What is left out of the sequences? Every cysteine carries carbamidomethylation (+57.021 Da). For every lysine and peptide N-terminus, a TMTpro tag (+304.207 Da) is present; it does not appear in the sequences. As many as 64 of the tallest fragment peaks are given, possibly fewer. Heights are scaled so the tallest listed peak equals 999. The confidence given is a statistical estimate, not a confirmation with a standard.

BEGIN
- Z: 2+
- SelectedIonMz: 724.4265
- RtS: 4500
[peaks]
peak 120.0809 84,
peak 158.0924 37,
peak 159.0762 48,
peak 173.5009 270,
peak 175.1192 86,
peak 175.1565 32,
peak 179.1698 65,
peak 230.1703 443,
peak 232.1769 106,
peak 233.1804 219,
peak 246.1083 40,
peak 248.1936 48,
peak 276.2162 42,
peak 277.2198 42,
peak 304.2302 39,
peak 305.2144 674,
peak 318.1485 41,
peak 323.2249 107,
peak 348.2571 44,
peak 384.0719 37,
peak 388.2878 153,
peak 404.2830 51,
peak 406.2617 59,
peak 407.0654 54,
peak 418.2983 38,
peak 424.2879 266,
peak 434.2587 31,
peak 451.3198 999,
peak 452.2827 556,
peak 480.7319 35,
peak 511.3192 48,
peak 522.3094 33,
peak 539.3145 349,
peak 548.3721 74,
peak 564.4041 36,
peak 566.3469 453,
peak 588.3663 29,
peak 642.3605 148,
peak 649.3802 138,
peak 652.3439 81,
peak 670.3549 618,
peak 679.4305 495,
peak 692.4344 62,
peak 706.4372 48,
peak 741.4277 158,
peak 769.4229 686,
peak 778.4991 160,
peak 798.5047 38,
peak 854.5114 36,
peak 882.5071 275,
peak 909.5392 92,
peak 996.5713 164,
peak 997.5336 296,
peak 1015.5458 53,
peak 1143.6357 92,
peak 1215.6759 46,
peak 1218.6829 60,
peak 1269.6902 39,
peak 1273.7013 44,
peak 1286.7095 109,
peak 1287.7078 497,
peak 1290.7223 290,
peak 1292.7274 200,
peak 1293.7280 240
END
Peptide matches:
1. FSMVIDK	0.98
Modifications: only the fixed ones
Elemental formula: C54[13C]14H112N10[15N]4O17S
Precursor error: -1.2 ppm
Share of listed intensity explained: 61%
Bond coverage: 6 of 6
From protein: Peroxiredoxin-5, mitochondrial (Prdx5, Q9R063)
Protein's organism: Rattus norvegicus
Neutral mass: 1446.838 Da
Order not shown by the fragments: none
Marked peaks: {"120.0809": "imm. F", "305.2144": "intact tag", "318.1485": "SMV internal", "424.2879": "a1", "451.3198": "y1", "452.2827": "b1", "511.3192": "a2", "539.3145": "b2", "566.3469": "y2", "642.3605": "a3", "652.3439": "b3-H2O", "670.3549": "b3", "679.4305": "y3", "741.4277": "a4", "769.4229": "b4", "778.4991": "y4", "854.5114": "a5", "882.5071": "b5", "909.5392": "y5", "996.5713": "y6", "997.5336": "b6"}

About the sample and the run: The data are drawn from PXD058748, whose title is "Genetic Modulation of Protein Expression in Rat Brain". Source organism: Rattus norvegicus. Proteins were digested with trypsin. These are HCD spectra acquired on Orbitrap Fusion.